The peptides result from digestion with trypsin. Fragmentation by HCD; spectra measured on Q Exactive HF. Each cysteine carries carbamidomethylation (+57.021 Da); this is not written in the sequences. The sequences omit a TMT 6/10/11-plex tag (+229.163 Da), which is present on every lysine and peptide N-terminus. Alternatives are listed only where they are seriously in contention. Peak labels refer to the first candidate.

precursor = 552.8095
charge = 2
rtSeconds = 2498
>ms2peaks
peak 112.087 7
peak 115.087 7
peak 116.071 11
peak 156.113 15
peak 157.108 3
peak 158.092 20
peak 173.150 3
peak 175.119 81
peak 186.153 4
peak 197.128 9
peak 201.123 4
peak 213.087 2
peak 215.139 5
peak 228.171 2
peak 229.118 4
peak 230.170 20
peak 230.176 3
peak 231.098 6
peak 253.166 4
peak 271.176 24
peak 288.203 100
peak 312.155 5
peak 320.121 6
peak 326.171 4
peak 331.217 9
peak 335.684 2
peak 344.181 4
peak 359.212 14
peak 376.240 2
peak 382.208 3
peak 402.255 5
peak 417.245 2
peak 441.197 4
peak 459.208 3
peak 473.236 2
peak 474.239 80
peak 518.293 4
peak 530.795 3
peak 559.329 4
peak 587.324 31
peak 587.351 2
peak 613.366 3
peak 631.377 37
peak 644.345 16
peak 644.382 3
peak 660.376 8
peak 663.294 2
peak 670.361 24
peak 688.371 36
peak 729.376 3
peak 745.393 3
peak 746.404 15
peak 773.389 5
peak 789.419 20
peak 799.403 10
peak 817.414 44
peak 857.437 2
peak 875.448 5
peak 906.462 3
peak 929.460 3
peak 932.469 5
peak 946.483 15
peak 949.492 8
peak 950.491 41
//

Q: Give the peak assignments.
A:
- y1 +R, 175.119
- y2 +I, 288.203
- y3 +E, 417.245
- y4 +T, 518.293
- y5 +L, 631.377
- y6 +D, 746.404
- b1 +E, 359.212
- b2 +D, 474.239
- b3 +L, 587.324
- b4 +T, 688.371
- b5 +E, 817.414
- y1-H2O, 157.108
- y1-NH3, 158.092
- y2-NH3, 271.176
- y5-H2O, 613.366
- y6-NH3, 729.376
- b4-H2O, 670.361
- b5-H2O, 799.403
- a1, 331.217
- a3, 559.329
- a4, 660.376
- a5, 789.419
- internal LT-H2O, 197.128
- internal DL-CO, 201.123
- internal TE-H2O, 213.087
- internal LT, 215.139
- internal DL, 229.118
- internal TE, 231.098
- internal LTE-H2O, 326.171
- internal LTE, 344.181
- internal DLTE, 459.208
- imm R-NH3, 112.087
- cleaved tag, 230.170

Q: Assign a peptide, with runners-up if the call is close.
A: EDLTEIR
Reliability: very strong